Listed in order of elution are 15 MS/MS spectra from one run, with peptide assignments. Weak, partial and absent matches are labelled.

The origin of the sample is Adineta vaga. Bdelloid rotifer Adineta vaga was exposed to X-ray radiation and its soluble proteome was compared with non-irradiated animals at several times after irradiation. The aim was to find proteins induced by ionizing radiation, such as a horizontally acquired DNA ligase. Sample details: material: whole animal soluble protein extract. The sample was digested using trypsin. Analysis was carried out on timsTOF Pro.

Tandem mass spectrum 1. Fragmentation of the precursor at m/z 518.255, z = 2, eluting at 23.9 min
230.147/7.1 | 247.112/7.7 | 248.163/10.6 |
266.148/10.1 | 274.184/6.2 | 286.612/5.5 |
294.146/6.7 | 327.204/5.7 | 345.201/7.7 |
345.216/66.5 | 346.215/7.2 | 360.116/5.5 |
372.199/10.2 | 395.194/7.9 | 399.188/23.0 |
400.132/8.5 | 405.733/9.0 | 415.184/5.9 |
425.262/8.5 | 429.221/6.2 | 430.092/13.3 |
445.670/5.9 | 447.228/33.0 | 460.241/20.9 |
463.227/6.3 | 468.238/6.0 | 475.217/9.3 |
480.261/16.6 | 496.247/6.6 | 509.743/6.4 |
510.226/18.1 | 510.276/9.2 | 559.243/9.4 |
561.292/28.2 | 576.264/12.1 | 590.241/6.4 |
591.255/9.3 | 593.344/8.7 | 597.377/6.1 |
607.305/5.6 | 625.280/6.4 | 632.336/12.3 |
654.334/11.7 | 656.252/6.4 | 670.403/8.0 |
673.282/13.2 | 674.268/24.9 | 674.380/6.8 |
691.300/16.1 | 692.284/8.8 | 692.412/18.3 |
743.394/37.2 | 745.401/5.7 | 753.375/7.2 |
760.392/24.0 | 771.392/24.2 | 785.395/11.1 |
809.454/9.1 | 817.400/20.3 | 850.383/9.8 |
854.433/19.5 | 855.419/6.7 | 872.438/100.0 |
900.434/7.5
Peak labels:
  248.163 y2 +TK
  345.216 y3 +P
  460.241 y4 +D
  561.292 y5 +T
  674.380 y6 +L
  743.394 y7 +S[-18.0106]
  372.199 y7++
  872.438 y8 +E
  475.217 b4
  576.264 b5 +T
  691.300 b6 +D
  230.147 y2-H2O
  327.204 y3-H2O
  854.433 y8-H2O
  855.419 y8-NH3
  673.282 b6-H2O
  447.228 a4
  509.743 precursor-NH3++
  399.188 int. S[-18.0106]LTD
  415.184 int. TDPT
Plausible peptides:
1. YES[-18.0106]LTDPTK (confidence 0.90)
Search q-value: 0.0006

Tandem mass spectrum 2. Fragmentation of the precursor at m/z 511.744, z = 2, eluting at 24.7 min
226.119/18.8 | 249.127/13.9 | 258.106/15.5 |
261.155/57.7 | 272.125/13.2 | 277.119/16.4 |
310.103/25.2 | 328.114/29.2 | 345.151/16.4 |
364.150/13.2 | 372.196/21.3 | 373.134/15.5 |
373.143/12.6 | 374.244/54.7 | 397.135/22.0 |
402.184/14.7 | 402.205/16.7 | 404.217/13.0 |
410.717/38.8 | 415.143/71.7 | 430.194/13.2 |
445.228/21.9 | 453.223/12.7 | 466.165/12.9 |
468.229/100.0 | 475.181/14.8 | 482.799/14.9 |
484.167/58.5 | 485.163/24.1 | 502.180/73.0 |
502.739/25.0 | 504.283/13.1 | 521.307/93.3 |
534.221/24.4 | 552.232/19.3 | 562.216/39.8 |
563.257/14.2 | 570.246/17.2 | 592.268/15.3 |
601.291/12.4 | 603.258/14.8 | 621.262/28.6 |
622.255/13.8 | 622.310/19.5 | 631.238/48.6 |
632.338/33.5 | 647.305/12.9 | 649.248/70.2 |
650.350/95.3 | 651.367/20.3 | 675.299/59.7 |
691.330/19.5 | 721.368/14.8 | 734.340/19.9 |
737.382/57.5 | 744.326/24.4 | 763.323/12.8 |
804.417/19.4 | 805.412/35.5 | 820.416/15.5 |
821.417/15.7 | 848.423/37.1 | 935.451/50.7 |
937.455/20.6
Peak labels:
  261.155 y2 +NK
  374.244 y3 +L
  521.307 y4 +F
  650.350 y5 +E
  737.382 y6 +S
  820.416 y7 +T[-18.0106]
  410.717 y7++
  935.451 y8 +D
  468.229 y8++
  373.134 b4
  502.180 b5 +E
  649.248 b6 +F
  504.283 y4-NH3
  632.338 y5-H2O
  402.205 y7-NH3++
  484.167 b5-H2O
  631.238 b6-H2O
  744.326 b7-H2O
  258.106 a3
  502.739 precursor-H2O++
  277.119 int. EF
  364.150 int. SEF
  415.143 int. DT[-18.0106]SE
  821.417 y7 iso1
Plausible peptides:
1. SDT[-18.0106]SEFLNK (confidence 0.85)
2. something unlisted (confidence 0.15)
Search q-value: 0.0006

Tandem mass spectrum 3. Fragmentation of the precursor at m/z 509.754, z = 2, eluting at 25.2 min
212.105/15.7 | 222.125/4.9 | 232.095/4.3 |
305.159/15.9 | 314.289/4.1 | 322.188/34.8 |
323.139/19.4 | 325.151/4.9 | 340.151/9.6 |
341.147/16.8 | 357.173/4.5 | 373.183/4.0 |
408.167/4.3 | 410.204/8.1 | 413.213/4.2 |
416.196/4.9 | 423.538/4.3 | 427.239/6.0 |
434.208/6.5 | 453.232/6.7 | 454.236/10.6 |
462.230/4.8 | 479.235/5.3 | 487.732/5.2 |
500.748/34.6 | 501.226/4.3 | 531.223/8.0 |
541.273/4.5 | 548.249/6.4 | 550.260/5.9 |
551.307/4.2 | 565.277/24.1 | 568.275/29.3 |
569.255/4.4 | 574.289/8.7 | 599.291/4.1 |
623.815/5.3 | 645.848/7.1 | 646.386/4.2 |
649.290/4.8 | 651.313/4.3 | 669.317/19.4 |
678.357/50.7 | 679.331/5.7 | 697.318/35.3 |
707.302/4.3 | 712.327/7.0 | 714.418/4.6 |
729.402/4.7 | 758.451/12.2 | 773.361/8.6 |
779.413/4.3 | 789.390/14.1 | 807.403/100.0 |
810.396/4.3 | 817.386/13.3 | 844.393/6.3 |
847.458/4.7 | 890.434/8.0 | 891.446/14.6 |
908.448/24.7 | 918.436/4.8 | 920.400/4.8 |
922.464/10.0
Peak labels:
  322.188 y2 +FR
  565.277 y4 +NE
  678.357 y5 +L
  807.403 y6 +E
  890.434 y7 +T[-18.0106]
  212.105 b2 +QT[-18.0106]
  341.147 b3 +E
  454.236 b4 +L
  568.275 b5 +N
  697.318 b6 +E
  844.393 b7 +F
  305.159 y2-NH3
  434.208 y3-NH3
  548.249 y4-NH3
  789.390 y6-H2O
  323.139 b3-H2O
  550.260 b5-H2O
  500.748 precursor-H2O++
Plausible peptides:
1. QT[-18.0106]ELNEFR (confidence 0.75)
2. something unlisted (confidence 0.25)

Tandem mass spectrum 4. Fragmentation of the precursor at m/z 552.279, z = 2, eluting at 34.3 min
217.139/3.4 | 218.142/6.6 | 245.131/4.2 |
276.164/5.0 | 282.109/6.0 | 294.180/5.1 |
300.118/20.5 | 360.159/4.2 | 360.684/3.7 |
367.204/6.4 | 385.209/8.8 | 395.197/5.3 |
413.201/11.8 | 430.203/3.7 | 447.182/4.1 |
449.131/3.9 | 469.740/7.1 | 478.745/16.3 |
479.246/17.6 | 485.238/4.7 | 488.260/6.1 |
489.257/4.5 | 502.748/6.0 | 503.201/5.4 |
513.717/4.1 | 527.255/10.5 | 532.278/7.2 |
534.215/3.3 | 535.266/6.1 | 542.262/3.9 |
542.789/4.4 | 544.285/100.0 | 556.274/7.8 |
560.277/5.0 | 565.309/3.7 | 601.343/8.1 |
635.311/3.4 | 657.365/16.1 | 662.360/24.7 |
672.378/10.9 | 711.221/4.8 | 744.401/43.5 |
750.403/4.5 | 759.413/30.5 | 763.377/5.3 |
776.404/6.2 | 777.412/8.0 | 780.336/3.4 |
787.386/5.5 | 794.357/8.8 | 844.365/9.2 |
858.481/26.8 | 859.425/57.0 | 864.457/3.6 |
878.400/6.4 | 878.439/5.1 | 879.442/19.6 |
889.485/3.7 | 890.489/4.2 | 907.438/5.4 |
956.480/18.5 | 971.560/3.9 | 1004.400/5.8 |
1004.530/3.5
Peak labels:
  544.285 y5
  657.365 y6 +L
  744.401 y7 +S
  859.425 y8 +D
  956.480 y9 +P
  478.745 y9++
  245.131 b2 +FP
  360.159 b3 +D
  447.182 b4 +S
  560.277 b5 +L
  430.203 y4-NH3
  527.255 y5-NH3
  469.740 y9-H2O++
  542.262 b5-H2O
  532.278 a5
  282.109 int. PDS-H2O
  300.118 int. PDS
  385.209 int. SLPS
  413.201 int. PDSL
  479.246 y9++ iso1
Plausible peptides:
1. FPDSLPSNAR (confidence 0.99)
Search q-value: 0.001; Peptide ends: one end was not made by the enzyme

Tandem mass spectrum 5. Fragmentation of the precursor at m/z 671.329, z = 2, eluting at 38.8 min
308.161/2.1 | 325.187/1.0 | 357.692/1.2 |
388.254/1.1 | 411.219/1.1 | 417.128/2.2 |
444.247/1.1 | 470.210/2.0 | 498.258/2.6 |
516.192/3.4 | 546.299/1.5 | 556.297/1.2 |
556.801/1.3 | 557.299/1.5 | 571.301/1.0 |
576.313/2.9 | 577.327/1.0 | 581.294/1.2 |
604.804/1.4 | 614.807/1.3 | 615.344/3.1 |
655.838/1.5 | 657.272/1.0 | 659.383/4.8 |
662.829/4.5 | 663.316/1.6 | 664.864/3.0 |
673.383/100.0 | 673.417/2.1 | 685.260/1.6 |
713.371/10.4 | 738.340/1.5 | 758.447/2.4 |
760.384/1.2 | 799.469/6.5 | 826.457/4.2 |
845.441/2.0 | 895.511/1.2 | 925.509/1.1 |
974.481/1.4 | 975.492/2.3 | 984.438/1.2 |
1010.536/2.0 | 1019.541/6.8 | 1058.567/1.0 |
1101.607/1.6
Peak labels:
  576.313 y5
  713.371 y6 +H
  826.457 y7 +I
  556.297 y10++ +GEV
  417.128 b4
  516.192 b5 +V
  984.438 b9
  604.804 y11-H2O++
  556.801 y10++ iso1
  557.299 y10++ iso2
Plausible peptides:
1. DN[+0.9840]GEVIHFANPK (confidence 0.85)
2. something unlisted (confidence 0.15)
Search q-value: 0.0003

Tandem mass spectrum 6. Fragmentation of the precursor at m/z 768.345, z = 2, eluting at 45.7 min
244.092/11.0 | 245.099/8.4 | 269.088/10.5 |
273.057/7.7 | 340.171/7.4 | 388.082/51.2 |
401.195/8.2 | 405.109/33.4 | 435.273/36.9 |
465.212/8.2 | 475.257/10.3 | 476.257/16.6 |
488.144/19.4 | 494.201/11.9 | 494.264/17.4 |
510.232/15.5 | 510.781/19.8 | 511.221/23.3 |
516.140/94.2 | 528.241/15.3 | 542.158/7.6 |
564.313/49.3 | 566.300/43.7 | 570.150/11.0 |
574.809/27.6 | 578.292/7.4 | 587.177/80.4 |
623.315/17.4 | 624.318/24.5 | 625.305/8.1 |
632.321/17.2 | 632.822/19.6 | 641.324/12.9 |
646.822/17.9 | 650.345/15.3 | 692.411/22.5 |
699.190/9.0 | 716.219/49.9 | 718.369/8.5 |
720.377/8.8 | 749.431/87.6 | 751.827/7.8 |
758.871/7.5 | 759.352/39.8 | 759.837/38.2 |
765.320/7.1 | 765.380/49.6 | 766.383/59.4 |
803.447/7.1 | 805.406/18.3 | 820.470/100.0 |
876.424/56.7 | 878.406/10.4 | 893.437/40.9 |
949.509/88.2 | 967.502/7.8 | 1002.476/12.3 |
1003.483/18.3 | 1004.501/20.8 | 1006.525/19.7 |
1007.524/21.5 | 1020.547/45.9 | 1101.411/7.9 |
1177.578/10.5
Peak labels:
  435.273 y3 +FLR
  564.313 y4 +E
  692.411 y5 +K
  749.431 y6 +G
  820.470 y7 +A
  949.509 y8 +E
  475.257 y8++
  1020.547 y9 +A
  510.781 y9++
  574.809 y10++ +Q
  632.321 y11++ +D
  273.057 b2 +C[+39.9949]E
  388.082 b3 +D
  516.140 b4 +Q
  587.177 b5 +A
  716.219 b6 +E
  1101.411 b10
  803.447 y7-NH3
  566.300 y10-NH3++
  623.315 y11-H2O++
  570.150 b5-NH3
  699.190 b6-NH3
  488.144 a4
  759.837 precursor-NH3++
  244.092 int. DQ
  632.822 y11++ iso1
Plausible peptides:
1. C[+39.9949]EDQAEAGKEFLR (confidence 0.75)
2. something unlisted (confidence 0.25)

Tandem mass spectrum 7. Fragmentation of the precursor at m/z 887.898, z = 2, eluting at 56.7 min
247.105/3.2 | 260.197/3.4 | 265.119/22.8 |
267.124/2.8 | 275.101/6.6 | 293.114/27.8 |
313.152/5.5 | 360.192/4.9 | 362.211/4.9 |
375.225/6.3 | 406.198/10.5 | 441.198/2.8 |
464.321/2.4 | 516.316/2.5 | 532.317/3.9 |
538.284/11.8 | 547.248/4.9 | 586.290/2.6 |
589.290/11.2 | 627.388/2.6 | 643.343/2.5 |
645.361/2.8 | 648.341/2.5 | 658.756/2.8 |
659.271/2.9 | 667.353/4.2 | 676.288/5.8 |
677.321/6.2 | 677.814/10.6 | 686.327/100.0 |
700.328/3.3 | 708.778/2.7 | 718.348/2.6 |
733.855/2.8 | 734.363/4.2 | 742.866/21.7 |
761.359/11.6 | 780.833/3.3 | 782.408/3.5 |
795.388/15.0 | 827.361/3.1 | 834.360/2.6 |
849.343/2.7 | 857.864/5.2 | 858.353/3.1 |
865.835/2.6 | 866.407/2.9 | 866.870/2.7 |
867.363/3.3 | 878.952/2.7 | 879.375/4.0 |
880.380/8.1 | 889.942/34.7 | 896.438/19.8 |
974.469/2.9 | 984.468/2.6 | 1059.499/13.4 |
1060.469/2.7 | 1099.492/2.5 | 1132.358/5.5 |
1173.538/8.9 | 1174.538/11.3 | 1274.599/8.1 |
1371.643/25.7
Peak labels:
  547.248 y4
  676.288 y5 +E
  780.833 y13++
  362.211 b3 +TLF
  532.317 b5 +VA
  782.408 b7 +ID[+21.9819]
  984.468 b9 +SD
  1099.492 b10 +D
  659.271 y5-NH3
  627.388 b6-H2O
  879.375 precursor-NH3++
Plausible peptides:
1. TLFVAIDSDDEENER with a sodium ion in place of a proton (+21.982 Da); the site is not settled (confidence 0.40)
2. something unlisted (confidence 0.60)

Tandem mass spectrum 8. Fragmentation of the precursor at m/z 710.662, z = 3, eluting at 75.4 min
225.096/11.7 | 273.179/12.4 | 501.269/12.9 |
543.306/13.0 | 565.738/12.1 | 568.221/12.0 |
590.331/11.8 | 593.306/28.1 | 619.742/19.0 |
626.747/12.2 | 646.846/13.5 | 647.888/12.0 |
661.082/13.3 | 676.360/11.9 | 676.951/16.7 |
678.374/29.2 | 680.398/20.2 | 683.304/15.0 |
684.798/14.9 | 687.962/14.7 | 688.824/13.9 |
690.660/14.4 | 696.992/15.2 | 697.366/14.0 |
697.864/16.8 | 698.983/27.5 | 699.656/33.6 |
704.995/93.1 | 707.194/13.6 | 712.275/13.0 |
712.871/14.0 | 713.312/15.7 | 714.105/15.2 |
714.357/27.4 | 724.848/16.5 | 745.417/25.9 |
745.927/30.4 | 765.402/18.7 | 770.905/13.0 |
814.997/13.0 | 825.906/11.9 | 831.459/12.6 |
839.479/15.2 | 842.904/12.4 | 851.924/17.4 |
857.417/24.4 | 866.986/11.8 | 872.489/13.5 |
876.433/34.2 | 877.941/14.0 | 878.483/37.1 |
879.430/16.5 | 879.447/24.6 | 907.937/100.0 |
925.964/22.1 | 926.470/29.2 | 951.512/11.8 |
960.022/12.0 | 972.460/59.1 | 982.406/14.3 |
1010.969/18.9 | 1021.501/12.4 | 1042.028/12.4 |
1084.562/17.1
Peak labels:
  678.374 y5
  765.402 y6 +S
  879.447 y7 +N
  646.846 y10++ +IDK[+57.0215]
  697.366 y11++ +T
  770.905 y12++ +F
  907.937 y14++ +NC[+57.0215]
  972.460 y15++ +E
  683.304 b10++
  704.995 precursor-NH3+++
  697.864 y11++ iso1
Plausible peptides:
1. WENC[+57.0215]FTIDK[+57.0215]NSWGFIR (confidence 0.70)
2. WENC[+57.0215]FTID[+57.0215]KNSWGFIR (confidence 0.05)
3. something unlisted (confidence 0.25)

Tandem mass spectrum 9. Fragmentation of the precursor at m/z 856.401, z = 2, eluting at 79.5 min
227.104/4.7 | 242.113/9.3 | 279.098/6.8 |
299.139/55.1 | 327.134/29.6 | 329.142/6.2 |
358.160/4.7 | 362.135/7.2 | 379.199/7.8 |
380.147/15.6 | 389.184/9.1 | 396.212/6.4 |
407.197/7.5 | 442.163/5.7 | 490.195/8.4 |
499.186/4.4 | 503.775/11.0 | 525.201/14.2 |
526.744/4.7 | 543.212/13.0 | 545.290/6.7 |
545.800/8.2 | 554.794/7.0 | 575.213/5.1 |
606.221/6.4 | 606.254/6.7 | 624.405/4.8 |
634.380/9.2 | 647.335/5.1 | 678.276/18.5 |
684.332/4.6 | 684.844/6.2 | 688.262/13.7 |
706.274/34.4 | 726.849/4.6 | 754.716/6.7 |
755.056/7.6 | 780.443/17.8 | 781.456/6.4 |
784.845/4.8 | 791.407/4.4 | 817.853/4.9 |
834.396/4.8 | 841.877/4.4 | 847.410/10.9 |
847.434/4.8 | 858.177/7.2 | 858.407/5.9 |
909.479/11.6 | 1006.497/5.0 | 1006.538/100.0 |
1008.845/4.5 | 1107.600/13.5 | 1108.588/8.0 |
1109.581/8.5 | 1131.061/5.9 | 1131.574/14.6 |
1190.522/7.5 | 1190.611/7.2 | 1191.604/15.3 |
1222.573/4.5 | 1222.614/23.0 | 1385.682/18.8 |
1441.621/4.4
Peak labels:
  780.443 y6
  909.479 y7 +E
  1006.538 y8 +P
  503.775 y8++
  1107.600 y9 +T
  1222.614 y10 +D
  1385.682 y11 +Y
  327.134 b2 +YY
  490.195 b3 +Y
  706.274 b5 +DT
  545.290 y9-H2O++
  684.332 y11-H2O++
  688.262 b5-H2O
  299.139 a2
  678.276 a5
  847.410 precursor-H2O++
  227.104 int. PE
  279.098 int. YD
  362.135 int. YDT-H2O
  380.147 int. YDT
  442.163 int. YYD
  543.212 int. YYDT
Plausible peptides:
1. YYYDTPEFMTVIR[+14.0157] (confidence 0.70)
2. YYYDTPE[+14.0157]FMTVIR (confidence 0.10)
3. something unlisted (confidence 0.20)

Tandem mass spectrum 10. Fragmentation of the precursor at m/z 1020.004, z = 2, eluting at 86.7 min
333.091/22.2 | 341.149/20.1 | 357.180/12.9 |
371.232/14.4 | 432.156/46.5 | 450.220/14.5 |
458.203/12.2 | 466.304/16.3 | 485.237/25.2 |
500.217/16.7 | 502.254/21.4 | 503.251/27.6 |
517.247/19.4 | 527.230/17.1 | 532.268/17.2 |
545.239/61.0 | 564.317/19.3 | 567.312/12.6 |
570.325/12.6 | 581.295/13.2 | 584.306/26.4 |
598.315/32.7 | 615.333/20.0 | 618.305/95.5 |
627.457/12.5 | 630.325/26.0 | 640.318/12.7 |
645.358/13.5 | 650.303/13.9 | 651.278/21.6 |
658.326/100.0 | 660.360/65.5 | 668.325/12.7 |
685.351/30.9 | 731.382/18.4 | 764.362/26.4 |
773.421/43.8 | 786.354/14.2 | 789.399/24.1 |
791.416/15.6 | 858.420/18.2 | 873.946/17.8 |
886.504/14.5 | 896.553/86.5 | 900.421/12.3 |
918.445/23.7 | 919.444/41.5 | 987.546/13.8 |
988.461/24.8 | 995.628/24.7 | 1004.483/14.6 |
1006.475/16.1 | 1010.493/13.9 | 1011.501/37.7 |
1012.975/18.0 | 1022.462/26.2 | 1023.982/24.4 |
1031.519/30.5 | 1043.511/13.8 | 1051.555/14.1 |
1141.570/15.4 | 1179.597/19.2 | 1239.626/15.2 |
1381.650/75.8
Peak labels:
  1239.626 y11
  357.180 b4
  485.237 b5 +Q
  598.315 b6 +I
  685.351 b7 +S
  371.232 y4-NH3
  581.295 b6-NH3
  668.325 b7-NH3
  570.325 a6
  1011.501 precursor-NH3++
Plausible peptides:
1. GAEVQISDMSLEDYILGAK (confidence 0.40)
2. something unlisted (confidence 0.60)

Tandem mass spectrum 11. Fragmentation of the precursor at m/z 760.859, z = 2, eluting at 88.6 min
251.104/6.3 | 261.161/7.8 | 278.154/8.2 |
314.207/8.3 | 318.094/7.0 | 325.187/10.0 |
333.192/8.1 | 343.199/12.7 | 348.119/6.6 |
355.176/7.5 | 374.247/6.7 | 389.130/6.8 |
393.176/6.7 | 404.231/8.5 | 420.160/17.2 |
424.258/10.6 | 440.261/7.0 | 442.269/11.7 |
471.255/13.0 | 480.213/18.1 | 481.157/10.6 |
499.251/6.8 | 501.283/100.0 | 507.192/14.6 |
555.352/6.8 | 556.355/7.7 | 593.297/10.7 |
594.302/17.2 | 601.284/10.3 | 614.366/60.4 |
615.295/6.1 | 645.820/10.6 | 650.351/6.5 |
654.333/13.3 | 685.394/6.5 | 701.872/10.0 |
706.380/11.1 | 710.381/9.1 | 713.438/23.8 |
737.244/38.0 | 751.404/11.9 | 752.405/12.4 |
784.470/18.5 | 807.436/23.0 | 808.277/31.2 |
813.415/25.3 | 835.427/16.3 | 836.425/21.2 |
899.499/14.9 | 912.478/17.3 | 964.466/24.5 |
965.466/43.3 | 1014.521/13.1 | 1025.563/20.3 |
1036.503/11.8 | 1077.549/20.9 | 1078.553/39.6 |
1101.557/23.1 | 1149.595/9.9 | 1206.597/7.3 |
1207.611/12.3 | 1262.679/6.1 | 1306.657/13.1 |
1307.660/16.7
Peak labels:
  333.192 y2 +WK
  404.231 y3 +A
  501.283 y4 +P
  614.366 y5 +L
  713.438 y6 +V
  784.470 y7 +A
  899.499 y8 +D
  1014.521 y9 +D
  1101.557 y10 +S
  420.160 b3 +C[+39.9949]IY
  507.192 b4 +S
  737.244 b6 +DD
  808.277 b7 +A
  499.251 y9-NH3++
  318.094 int. SDD
  355.176 int. PAW
  389.130 int. SDDA
  481.157 int. YSDD
Plausible peptides:
1. C[+39.9949]IYSDDAVLPAWK (confidence 0.70)
2. something unlisted (confidence 0.30)

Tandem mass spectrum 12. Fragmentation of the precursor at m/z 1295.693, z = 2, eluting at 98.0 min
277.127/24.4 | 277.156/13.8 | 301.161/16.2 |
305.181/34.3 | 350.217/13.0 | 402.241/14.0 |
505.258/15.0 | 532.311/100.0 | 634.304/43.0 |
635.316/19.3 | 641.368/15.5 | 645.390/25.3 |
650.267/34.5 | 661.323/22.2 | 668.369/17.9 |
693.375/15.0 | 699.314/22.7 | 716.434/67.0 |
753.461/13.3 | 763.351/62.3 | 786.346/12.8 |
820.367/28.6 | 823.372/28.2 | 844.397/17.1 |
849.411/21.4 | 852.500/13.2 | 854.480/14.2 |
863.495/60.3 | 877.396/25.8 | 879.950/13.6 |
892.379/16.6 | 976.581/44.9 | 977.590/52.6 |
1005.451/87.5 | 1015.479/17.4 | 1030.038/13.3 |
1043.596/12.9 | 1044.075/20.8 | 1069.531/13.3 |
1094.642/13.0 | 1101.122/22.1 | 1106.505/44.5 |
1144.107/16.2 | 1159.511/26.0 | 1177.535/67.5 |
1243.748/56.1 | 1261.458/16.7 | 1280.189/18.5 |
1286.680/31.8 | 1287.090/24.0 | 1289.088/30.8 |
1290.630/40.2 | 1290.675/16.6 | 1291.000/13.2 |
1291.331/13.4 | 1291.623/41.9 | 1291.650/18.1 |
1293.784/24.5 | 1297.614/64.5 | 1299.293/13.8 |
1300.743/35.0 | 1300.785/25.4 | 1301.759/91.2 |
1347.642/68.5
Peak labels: nothing assigned
Plausible peptides: unidentified

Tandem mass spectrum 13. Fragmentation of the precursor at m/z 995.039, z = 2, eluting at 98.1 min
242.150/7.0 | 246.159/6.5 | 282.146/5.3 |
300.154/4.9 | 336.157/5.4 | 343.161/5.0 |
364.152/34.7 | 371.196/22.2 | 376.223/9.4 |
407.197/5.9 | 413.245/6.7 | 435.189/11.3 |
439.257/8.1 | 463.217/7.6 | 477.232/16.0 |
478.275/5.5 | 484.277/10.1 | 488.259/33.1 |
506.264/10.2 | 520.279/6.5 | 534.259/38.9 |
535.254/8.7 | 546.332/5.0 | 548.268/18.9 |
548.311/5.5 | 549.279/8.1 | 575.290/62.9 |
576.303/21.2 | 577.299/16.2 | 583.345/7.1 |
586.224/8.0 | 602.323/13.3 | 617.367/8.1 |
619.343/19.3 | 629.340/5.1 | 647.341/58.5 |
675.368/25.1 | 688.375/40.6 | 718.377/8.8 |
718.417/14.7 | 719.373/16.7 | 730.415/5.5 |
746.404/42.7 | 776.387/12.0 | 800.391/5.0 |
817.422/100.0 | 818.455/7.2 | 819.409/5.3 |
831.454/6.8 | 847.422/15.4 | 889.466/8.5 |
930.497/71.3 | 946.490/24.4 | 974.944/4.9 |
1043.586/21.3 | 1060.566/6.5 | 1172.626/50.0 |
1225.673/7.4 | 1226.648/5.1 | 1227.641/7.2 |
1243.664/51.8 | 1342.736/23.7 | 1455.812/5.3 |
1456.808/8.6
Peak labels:
  246.159 y2 +AR
  488.259 y5 +GNA
  575.290 y6 +S
  688.375 y7 +L
  817.422 y8 +E
  930.497 y9 +L
  1043.586 y10 +L
  1172.626 y11 +E
  1243.664 y12 +A
  1342.736 y13 +V
  1455.812 y14 +L
  242.150 b3 +AVA
  371.196 b4 +E
  534.259 b5 +Y
  647.341 b6 +L
  746.404 b7 +V
  946.490 b9 +AE
  800.391 y8-NH3
  1226.648 y12-NH3
  506.264 a5
  619.343 a6
  718.417 a7
  282.146 int. VAE-H2O
  300.154 int. VAE
  364.152 int. AEY
  376.223 int. YLV
  463.217 int. VAEY
  477.232 int. AEYL
  1227.641 y12-NH3 iso1
  1456.808 y14 iso1
Plausible peptides:
1. AVAEYLVAELLELSGNAAR (confidence 0.99)
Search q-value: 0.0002; Peptide ends: one end was not made by the enzyme

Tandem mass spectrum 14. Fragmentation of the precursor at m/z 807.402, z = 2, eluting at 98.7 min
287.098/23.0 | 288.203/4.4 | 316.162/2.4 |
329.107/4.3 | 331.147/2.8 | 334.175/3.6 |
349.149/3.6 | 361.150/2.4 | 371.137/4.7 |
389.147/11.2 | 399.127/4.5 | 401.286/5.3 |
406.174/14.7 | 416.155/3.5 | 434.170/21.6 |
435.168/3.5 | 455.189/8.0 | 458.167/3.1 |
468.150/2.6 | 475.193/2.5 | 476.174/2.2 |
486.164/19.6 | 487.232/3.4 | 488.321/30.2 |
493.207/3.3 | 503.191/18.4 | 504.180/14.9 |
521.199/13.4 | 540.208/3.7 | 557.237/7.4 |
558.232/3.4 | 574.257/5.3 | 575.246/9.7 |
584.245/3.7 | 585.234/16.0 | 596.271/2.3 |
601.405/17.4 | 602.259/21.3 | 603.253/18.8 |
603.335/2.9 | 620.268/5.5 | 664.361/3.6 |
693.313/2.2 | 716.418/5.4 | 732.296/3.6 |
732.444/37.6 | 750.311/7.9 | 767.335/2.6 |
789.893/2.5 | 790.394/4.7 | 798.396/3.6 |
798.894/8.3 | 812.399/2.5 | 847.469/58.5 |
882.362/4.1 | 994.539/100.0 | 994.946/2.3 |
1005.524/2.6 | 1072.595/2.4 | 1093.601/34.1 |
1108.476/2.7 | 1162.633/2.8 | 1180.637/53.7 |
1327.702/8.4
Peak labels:
  288.203 y2 +LR
  401.286 y3 +I
  488.321 y4 +S
  601.405 y5 +I
  732.444 y6 +M
  847.469 y7 +D
  994.539 y8 +F
  1093.601 y9 +V
  1180.637 y10 +S
  1327.702 y11 +F
  664.361 y11++
  287.098 b3 +N[+0.9840]GN
  434.170 b4 +F
  521.199 b5 +S
  620.268 b6 +V
  767.335 b7 +F
  882.362 b8 +D
  1162.633 y10-H2O
  416.155 b4-H2O
  503.191 b5-H2O
  602.259 b6-H2O
  750.311 b7-NH3
  1108.476 b10-H2O
  406.174 a4
  493.207 a5
  798.396 precursor-H2O++
  798.894 precursor-NH3++
  334.175 int. FSV
  349.149 int. NFS
Plausible peptides:
1. N[+0.9840]GNFSVFDMISILR (confidence 0.95)
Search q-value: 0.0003

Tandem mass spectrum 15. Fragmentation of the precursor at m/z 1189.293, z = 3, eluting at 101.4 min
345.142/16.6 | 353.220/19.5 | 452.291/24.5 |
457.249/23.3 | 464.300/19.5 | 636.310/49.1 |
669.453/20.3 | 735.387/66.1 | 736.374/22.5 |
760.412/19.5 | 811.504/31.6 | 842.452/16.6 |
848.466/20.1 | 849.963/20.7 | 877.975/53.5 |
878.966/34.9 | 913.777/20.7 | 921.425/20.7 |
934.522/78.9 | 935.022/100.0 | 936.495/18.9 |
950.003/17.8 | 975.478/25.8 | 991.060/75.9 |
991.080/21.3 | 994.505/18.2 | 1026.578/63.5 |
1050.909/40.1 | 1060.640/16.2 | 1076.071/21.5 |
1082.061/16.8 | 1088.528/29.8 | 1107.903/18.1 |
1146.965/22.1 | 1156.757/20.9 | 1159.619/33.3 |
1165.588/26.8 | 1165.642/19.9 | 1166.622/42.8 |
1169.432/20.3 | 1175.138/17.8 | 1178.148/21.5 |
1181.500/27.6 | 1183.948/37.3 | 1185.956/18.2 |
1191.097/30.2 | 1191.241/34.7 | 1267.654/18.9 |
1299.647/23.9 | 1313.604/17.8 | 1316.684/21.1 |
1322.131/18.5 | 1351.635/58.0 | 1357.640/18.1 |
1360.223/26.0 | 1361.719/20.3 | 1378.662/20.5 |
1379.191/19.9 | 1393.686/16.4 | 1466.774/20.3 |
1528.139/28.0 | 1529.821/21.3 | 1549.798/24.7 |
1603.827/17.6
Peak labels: nothing assigned
Plausible peptides: unidentified